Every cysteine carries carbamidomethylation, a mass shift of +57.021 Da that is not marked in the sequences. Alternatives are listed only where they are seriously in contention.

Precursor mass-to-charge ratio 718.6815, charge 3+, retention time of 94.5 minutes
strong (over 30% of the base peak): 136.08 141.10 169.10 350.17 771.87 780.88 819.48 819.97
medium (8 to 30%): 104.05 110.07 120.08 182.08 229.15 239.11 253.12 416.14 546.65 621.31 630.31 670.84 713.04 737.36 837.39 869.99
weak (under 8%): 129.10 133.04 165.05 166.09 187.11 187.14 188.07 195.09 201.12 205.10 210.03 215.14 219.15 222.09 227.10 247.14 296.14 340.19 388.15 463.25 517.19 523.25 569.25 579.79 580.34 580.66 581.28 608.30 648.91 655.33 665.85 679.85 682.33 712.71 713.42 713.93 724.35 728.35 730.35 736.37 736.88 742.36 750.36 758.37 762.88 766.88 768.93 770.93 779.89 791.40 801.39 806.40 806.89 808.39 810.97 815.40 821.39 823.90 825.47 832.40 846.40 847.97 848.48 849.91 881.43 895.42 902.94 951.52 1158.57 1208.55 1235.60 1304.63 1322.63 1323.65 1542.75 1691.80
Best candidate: THGCILHPELTVDSMIPAY
Assignment confidence: 99%
Runners-up: none close
Formula: C95H148N24O29S2 | Error: -2.7 ppm | Matched intensity: 61% | Bonds covered: 14 of 18 | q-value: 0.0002 | Protein: Ganglioside-induced differentiation-associated protein 1 (GDAP1, Q8TB36) | Position in protein: 137-155 | Taxon: Homo sapiens | Precursor neutral mass: 2153.023 Da | Residues whose order the peaks leave open: T1-H2, C4-I5, H7-E9
Annotation: {"y3+": 350.17, "internal-PA": 169.10, "imm(Y)": 136.08, "b14-H2O++": 771.87, "b14++": 780.88, "internal-PA-CO": 141.10, "b13++": 737.36, "y2+": 253.12, "b2+": 239.11, "y1+": 182.08, "b11-H2O++": 621.31, "b11++": 630.31, "b15-H2O++": 837.39, "imm(M)": 104.05, "b12-H2O++": 670.84, "imm(H)": 110.07, "b15++": 846.40, "internal-LT-CO": 187.14, "b10++": 579.79, "imm(C(cam))": 133.04, "b12++": 679.85, "internal-LT": 215.14, "b6+": 682.33, "b9++": 523.25, "internal-HG": 195.09, "b16++": 902.94, "internal-PELTVD": 655.33, "b13-H2O++": 728.35, "internal-PEL": 340.19, "y8+": 895.42, "b5+": 569.25, "internal-PE": 227.10, "b10+": 1158.57, "b3+": 296.14, "internal-TV": 201.12}

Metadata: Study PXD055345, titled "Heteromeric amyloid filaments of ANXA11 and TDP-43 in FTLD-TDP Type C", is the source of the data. In terms of species, the sample is from Homo sapiens. Experimental condition: material: prefrontal cortex, sarkosyl-insoluble filament extract; clinical group: FTLD-TDP type C; extract: sarkosyl-insoluble, chymotrypsin digest; fraction: 1. Protease used: chymotrypsin. Tandem mass spectra were obtained on Q Exactive Plus by means of HCD fragmentation.